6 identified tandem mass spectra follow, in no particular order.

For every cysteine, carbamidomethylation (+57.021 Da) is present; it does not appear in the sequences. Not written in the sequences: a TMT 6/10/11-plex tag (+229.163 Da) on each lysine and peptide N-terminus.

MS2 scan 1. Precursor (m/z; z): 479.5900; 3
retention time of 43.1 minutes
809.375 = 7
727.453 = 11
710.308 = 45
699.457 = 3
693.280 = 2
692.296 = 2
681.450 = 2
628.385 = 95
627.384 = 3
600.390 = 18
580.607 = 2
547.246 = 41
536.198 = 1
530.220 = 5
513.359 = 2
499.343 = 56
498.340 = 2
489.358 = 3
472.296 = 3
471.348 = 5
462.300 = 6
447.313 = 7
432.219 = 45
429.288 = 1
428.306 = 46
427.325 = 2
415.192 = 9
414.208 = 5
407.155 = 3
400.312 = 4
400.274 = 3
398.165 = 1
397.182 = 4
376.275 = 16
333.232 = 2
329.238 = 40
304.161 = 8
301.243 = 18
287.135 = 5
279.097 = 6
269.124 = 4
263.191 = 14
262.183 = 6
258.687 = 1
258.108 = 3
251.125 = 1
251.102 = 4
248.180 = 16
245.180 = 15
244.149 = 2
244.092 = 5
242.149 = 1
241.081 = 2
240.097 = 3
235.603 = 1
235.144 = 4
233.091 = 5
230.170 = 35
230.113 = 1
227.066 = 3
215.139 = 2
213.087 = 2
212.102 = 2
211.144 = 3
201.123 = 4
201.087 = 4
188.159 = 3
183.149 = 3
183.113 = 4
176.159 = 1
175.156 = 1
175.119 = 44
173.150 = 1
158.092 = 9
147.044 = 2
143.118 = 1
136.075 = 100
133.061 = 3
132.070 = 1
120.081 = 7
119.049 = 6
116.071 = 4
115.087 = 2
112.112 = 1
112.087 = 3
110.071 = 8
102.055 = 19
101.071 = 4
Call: VVAEVYDQER
Reliability: 0.99
Annotation: 175.119 is y1+, 304.161 is y2+, 432.219 is y3+, 547.246 is y4+, 710.308 is y5+, 809.375 is y6+, 329.238 is b1+, 428.306 is b2+, 499.343 is b3+, 628.385 is b4+, 727.453 is b5+, 158.092 is y1-NH3+, 287.135 is y2-NH3+, 414.208 is y3-H2O+, 415.192 is y3-NH3+, 530.220 is y4-NH3+, 692.296 is y5-H2O+, 693.280 is y5-NH3+, 301.243 is a1+, 400.312 is a2+, 471.348 is a3+, 600.390 is a4+, 699.457 is a5+, 201.087 is int(AE), 230.113 is int(QE-CO), 240.097 is int(QE-H2O), 244.092 is int(DQ), 251.102 is int(YD-CO), 258.108 is int(QE), 279.097 is int(YD), 407.155 is int(YDQ), 536.198 is int(YDQE), 101.071 is immonium Q, 102.055 is immonium E, 112.087 is immonium R-NH3, 136.075 is immonium Y, 230.170 is tag ion

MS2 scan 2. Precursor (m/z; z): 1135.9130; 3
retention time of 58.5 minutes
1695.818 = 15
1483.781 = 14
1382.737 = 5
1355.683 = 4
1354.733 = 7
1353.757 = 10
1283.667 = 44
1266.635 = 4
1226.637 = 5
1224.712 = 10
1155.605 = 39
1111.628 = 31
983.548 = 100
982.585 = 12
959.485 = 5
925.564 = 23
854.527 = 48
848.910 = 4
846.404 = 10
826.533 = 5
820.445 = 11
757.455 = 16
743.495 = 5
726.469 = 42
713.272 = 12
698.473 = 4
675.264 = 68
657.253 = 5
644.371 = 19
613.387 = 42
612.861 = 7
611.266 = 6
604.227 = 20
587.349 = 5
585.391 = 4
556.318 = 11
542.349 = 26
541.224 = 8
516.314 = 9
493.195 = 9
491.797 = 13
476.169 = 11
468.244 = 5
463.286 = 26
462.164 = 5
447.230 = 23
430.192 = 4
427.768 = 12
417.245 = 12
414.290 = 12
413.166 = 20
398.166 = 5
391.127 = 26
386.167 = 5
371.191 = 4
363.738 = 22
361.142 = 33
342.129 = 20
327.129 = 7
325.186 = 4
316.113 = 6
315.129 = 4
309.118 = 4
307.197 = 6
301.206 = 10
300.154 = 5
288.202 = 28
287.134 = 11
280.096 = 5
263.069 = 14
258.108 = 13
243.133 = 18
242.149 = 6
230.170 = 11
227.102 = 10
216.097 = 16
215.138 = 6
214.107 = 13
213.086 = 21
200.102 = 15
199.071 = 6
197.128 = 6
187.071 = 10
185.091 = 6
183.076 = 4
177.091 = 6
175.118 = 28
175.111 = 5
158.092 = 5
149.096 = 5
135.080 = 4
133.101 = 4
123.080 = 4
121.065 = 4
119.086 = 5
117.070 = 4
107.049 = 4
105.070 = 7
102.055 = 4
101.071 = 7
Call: ALQALQAGELESQAAPDEAQGDPELGAVELR
Reliability: 0.99
Annotation: 175.118 is y1+, 288.202 is y2+, 417.245 is y3+, 516.314 is y4+, 587.349 is y5+, 644.371 is y6+, 757.455 is y7+, 983.548 is y9+, 1155.605 is y11+, 1283.667 is y12+, 1695.818 is y16+, 301.206 is b1+, 414.290 is b2+, 542.349 is b3+, 613.387 is b4+, 726.469 is b5+, 854.527 is b6+, 925.564 is b7+, 982.585 is b8+, 1111.628 is b9+, 1224.712 is b10+, 1353.757 is b11+, 158.092 is y1-NH3+, 1266.635 is y12-NH3+, 585.391 is a4+, 698.473 is a5+, 826.533 is a6+, 185.091 is int(PD-CO), 187.071 is int(GE), 200.102 is int(QA), 213.086 is int(PD), 215.138 is int(EL-CO), 216.097 is int(SQ), 227.102 is int(PE), 242.149 is int(LQ), 243.133 is int(EL), 258.108 is int(AGE), 287.134 is int(SQA), 300.154 is int(GEL), 316.113 is int(DEA), 342.129 is int(PDE), 371.191 is int(AGEL), 386.167 is int(QAGE), 398.166 is int(QGDP), 413.166 is int(APDE), 468.244 is int(PELGA), 541.224 is int(PDEAQ), 101.071 is immonium Q, 102.055 is immonium E, 230.170 is tag ion

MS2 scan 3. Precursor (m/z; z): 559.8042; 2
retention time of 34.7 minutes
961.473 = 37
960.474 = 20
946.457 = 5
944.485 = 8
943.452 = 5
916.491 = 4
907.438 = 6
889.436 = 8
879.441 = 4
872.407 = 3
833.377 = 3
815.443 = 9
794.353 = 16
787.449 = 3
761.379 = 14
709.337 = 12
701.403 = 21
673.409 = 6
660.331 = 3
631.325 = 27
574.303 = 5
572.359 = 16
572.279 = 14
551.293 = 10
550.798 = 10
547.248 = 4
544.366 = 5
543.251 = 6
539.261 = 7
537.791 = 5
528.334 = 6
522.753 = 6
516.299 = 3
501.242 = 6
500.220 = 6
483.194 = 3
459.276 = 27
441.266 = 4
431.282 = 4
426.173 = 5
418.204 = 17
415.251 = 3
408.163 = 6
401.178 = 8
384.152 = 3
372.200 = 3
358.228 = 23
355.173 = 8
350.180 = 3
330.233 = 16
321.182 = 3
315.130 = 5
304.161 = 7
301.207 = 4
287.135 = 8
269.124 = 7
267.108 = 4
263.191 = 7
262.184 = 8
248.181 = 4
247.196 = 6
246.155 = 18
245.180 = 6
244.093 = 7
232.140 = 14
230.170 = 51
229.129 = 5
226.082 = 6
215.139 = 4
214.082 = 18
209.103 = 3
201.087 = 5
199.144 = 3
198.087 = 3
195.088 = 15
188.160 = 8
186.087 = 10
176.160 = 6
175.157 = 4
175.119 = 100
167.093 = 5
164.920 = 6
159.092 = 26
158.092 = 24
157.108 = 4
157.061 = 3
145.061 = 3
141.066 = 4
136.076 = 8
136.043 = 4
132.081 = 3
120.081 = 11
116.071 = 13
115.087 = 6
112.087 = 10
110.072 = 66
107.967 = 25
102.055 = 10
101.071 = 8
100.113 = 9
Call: QTLENER
Reliability: 0.99
Annotation: 175.119 is y1+, 304.161 is y2+, 418.204 is y3+, 547.248 is y4+, 660.331 is y5+, 761.379 is y6+, 358.228 is b1+, 459.276 is b2+, 572.359 is b3+, 701.403 is b4+, 815.443 is b5+, 944.485 is b6+, 157.108 is y1-H2O+, 158.092 is y1-NH3+, 287.135 is y2-NH3+, 401.178 is y3-NH3+, 441.266 is b2-H2O+, 330.233 is a1+, 431.282 is a2+, 544.366 is a3+, 673.409 is a4+, 787.449 is a5+, 916.491 is a6+, 550.798 is p-H2O++, 551.293 is p-NH3++, 101.071 is immonium Q, 102.055 is immonium E, 112.087 is immonium R-NH3, 230.170 is tag ion

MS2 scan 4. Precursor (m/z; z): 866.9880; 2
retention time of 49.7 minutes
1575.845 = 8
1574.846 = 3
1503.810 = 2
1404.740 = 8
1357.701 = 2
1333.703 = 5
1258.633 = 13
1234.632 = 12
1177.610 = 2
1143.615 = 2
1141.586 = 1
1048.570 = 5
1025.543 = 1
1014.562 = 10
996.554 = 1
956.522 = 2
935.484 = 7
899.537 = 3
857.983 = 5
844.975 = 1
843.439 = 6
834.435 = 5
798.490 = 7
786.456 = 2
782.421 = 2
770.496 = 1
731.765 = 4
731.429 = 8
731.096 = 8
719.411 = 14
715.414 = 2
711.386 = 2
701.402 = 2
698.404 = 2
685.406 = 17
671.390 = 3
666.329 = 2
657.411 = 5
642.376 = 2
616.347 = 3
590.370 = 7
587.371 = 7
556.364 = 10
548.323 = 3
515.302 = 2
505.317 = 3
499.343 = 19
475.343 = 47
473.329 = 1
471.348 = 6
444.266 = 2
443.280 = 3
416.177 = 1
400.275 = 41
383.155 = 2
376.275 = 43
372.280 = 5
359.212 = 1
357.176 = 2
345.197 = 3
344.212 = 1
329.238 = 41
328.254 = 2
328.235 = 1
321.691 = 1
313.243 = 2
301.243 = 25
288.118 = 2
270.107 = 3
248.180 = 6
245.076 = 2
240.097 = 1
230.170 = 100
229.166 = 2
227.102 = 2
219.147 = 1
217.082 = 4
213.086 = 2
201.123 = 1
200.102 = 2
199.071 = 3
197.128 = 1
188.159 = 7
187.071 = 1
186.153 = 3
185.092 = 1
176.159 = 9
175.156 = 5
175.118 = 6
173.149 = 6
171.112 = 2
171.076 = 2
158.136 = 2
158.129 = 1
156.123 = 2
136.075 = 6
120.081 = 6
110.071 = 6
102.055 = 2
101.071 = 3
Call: VAVGELTDEDVK
Reliability: 0.99
Annotation: 376.275 is y1+, 475.343 is y2+, 590.370 is y3+, 719.411 is y4+, 834.435 is y5+, 935.484 is y6+, 1048.570 is y7+, 1177.610 is y8+, 1234.632 is y9+, 1333.703 is y10+, 1404.740 is y11+, 329.238 is b1+, 400.275 is b2+, 499.343 is b3+, 556.364 is b4+, 685.406 is b5+, 798.490 is b6+, 899.537 is b7+, 1014.562 is b8+, 1143.615 is b9+, 1258.633 is b10+, 1357.701 is b11+, 701.402 is y4-H2O+, 996.554 is b8-H2O+, 301.243 is a1+, 372.280 is a2+, 471.348 is a3+, 657.411 is a5+, 770.496 is a6+, 857.983 is p-H2O++, 171.112 is int(AV), 187.071 is int(GE), 199.071 is int(TD-H2O), 217.082 is int(TD), 245.076 is int(DE), 357.176 is int(AVGE), 102.055 is immonium E, 230.170 is tag ion

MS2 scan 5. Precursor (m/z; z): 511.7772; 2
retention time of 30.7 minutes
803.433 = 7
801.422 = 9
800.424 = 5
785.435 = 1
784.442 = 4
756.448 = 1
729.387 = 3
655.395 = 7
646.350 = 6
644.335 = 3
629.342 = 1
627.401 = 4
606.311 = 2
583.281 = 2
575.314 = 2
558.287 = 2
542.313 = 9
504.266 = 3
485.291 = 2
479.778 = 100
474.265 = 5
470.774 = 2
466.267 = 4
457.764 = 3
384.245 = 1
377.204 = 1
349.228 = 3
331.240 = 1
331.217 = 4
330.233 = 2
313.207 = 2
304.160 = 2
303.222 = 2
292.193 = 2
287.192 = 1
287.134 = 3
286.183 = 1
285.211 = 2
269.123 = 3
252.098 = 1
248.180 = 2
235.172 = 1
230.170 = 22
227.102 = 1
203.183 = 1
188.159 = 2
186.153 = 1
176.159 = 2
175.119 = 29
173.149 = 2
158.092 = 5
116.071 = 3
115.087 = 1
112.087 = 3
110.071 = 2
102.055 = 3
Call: M[+15.9949]ATGLER
Reliability: 0.99
Annotation: 175.119 is y1+, 304.160 is y2+, 474.265 is y4+, 575.314 is y5+, 646.350 is y6+, 377.204 is b1+, 606.311 is b4+, 158.092 is y1-NH3+, 287.134 is y2-NH3+, 558.287 is y5-NH3+, 384.245 is b2-CH4SO+, 485.291 is b3-CH4SO+, 542.313 is b4-CH4SO+, 655.395 is b5-CH4SO+, 784.442 is b6-CH4SO+, 479.778 is p-CH4SO++, 102.055 is immonium E, 112.087 is immonium R-NH3, 230.170 is tag ion

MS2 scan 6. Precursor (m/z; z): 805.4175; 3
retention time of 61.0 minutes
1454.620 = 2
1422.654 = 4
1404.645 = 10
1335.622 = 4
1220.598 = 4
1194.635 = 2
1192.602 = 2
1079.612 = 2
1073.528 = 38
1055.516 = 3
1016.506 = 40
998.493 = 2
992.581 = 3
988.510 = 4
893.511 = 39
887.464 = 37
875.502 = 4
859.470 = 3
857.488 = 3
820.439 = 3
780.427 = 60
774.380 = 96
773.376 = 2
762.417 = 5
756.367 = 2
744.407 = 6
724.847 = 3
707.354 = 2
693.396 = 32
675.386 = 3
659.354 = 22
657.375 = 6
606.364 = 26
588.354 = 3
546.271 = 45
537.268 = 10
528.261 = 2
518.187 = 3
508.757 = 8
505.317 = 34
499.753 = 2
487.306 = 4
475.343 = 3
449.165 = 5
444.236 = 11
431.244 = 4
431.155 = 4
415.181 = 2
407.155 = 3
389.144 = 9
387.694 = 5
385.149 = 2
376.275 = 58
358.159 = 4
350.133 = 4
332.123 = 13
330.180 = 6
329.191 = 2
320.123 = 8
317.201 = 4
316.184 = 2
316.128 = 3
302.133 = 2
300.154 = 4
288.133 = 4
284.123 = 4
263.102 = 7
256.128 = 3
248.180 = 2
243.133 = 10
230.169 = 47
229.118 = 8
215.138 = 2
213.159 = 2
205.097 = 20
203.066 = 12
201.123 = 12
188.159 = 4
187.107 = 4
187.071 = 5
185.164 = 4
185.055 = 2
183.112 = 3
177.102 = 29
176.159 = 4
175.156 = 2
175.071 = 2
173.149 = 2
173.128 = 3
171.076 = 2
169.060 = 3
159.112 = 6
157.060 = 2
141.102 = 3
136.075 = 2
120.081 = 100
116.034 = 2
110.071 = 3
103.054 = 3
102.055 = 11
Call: SNDIDLEGFDSVISSTEK
Reliability: 0.99
Annotation: 376.275 is y1+, 505.317 is y2+, 606.364 is y3+, 693.396 is y4+, 780.427 is y5+, 893.511 is y6+, 992.581 is y7+, 1079.612 is y8+, 1194.635 is y9+, 317.201 is b1+, 431.244 is b2+, 546.271 is b3+, 659.354 is b4+, 774.380 is b5+, 887.464 is b6+, 1016.506 is b7+, 1073.528 is b8+, 1220.598 is b9+, 1335.622 is b10+, 1422.654 is b11+, 487.306 is y2-H2O+, 588.354 is y3-H2O+, 675.386 is y4-H2O+, 762.417 is y5-H2O+, 875.502 is y6-H2O+, 528.261 is b3-H2O+, 756.367 is b5-H2O+, 998.493 is b7-H2O+, 1055.516 is b8-H2O+, 1404.645 is b11-H2O+, 859.470 is a6+, 988.510 is a7+, 1192.602 is a9+, 157.060 is int(SS-H2O), 159.112 is int(SV-CO), 169.060 is int(EG-H2O), 173.128 is int(IS-CO), 175.071 is int(SS), 177.102 is int(GF-CO), 183.112 is int(IS-H2O), 185.055 is int(DS-H2O), 185.164 is int(VI-CO), 187.071 is int(EG), 187.107 is int(SV), 201.123 is int(IS), 203.066 is int(DS), 205.097 is int(GF), 213.159 is int(VI), 215.138 is int(LE-CO), 229.118 is int(DI), 243.133 is int(LE), 263.102 is int(FD), 284.123 is int(DSV-H2O), 300.154 is int(LEG), 302.133 is int(DSV), 320.123 is int(GFD), 332.123 is int(FDS-H2O), 350.133 is int(FDS), 358.159 is int(DLE), 407.155 is int(GFDS), 415.181 is int(DLEG), 449.165 is int(EGFD), 102.055 is immonium E, 120.081 is immonium F, 230.169 is tag ion

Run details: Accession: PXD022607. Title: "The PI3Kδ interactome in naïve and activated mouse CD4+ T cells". The specimen is from Mus musculus. Sample details: material: CD4+ T cell blasts; extract: streptavidin affinity purification; mixed: p110δ-AviTag vs control pull-down, unstimulated vs TCR-stimulated. Proteins were subjected to digestion with trypsin. Mass spectrometer: Q Exactive Plus. Fragmentation method: HCD.